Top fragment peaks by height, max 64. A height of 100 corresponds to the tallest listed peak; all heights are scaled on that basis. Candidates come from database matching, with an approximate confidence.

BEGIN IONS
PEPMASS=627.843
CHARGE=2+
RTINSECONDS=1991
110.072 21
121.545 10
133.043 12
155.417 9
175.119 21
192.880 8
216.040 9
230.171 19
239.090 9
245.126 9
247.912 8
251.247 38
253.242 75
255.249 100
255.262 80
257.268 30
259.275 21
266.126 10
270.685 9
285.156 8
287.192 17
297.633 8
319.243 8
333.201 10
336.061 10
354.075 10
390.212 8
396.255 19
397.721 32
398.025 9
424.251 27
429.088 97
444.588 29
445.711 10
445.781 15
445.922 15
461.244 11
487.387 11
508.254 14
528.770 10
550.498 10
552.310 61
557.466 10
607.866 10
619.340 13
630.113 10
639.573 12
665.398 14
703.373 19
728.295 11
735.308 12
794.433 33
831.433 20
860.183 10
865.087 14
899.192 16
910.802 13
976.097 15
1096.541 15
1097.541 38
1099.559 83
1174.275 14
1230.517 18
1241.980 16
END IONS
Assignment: [TMT6plex]-GHQLEAQSR (prob. 99%)
Elemental formula: C49[13C]4H88N17[15N]O17; Monoisotopic mass: 1253.6679 Da; Explained intensity: 26%; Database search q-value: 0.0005; Source protein: Propionyl-CoA carboxylase alpha chain, mitochondrial (A0A3Q2E016); Taxon: Cyprinodon variegatus; Order not fixed by the main ion series: Q7-S8
Fragment ions:
mz,ion
175.119,y1
390.212,y3
461.244,y4
703.373,y6
831.433,y7
287.192,b1
424.251,b2
552.310,b3
665.398,b4
333.201,b4²⁺
794.433,b5
397.721,b5²⁺
245.126,y2-NH3
396.255,a2
508.254,int. HQLE
110.072,imm H
230.171,cleaved tag

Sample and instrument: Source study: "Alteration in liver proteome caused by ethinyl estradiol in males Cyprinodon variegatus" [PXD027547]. This sample is of Cyprinodon variegatus origin. The sample: run type: fraction series; material: liver; sex: male; TMT mix: 5 ethinyl estradiol 100 ng/L pools and 5 solvent control (DMSO) pools; time: 7 days exposure. Peptides were produced with trypsin as the protease. The instrument in this experiment was LTQ Orbitrap Elite.